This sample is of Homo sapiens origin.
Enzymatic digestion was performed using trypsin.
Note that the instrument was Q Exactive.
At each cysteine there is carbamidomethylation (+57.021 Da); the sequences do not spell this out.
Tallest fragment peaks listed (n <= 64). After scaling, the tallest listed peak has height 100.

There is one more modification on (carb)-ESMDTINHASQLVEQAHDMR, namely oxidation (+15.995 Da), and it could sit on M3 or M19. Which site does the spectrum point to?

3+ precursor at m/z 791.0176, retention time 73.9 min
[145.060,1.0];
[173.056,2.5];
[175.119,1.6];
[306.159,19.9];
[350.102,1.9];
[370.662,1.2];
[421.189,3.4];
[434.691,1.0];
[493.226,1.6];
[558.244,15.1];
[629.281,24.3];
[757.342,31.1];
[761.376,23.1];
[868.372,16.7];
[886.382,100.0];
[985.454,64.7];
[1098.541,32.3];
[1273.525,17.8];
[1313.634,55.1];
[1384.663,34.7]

Checked against y7 at 886.382, y8 at 985.454 and y11 at 1313.634: M3 fits, no fit for M19. Localized to M3: (carb)-ESM(ox)DTINHASQLVEQAHDMR.

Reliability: probable, 85%
Explained peaks:
mz,ion
145.060,a1
173.056,b1
175.119,y1
306.159,y2
350.102,internal SM(ox)D
370.662,y6-NH3^2
421.189,y3
434.691,y7-H2O^2
493.226,y8^2
558.244,y4
629.281,y5
757.342,y6
761.376,y13^2
868.372,y7-H2O
886.382,y7
985.454,y8
1098.541,y9
1273.525,b11
1313.634,y11
1384.663,y12